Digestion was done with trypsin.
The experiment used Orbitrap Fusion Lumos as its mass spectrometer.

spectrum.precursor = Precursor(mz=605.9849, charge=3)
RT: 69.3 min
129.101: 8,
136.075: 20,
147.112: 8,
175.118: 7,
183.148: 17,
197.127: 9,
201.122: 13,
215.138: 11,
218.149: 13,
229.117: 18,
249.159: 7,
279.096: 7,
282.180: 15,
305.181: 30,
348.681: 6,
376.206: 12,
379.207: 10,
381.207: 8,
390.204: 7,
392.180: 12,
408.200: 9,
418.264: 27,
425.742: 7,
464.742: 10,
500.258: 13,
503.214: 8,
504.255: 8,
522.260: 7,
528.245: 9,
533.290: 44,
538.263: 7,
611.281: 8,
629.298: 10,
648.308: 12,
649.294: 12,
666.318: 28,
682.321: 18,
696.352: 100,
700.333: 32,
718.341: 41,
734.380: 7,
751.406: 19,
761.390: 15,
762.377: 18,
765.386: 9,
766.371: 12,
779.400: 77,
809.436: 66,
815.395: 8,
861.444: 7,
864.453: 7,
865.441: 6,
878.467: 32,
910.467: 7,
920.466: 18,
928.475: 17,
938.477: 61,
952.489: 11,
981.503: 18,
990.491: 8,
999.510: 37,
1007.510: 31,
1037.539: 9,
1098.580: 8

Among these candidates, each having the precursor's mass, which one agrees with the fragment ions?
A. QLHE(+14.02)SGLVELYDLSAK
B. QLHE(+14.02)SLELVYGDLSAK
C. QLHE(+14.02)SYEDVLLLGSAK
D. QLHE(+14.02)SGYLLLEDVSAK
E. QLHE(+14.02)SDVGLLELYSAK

A, peptide QLHE(+14.02)SGLVELYDLSAK. Matched b and y ions per candidate: 18 for A, 7 for B, 5 for C, 9 for D and 5 for E.

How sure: good
Explained peaks: 696.352 [y6] | 779.400 [b7] | 809.436 [y7] | 938.477 [y8] | 533.290 [y5] | 878.467 [b8] | 1007.510 [b9] | 305.181 [y3] | 666.318 [b6] | 418.264 [y4] | 136.075 [Y immonium] | 751.406 [a7] | 920.466 [y8-H2O] | 229.117 [internal-VE] | 762.377 [b7-NH3] | 761.390 [b7-H2O] | 201.122 [y2-NH3] | 218.149 [y2] | 648.308 [b6-H2O] | 649.294 [b6-NH3] | 392.180 [internal-LYD] | 379.207 [b3] | 1037.539 [y9] | 504.255 [b9²⁺] | 147.112 [y1] | 129.101 [y1-H2O] | 990.491 [b9-NH3] | 522.260 [b4] | 861.444 [b8-NH3] | 279.096 [internal-YD] | 390.204 [b7²⁺] | 348.681 [y6²⁺]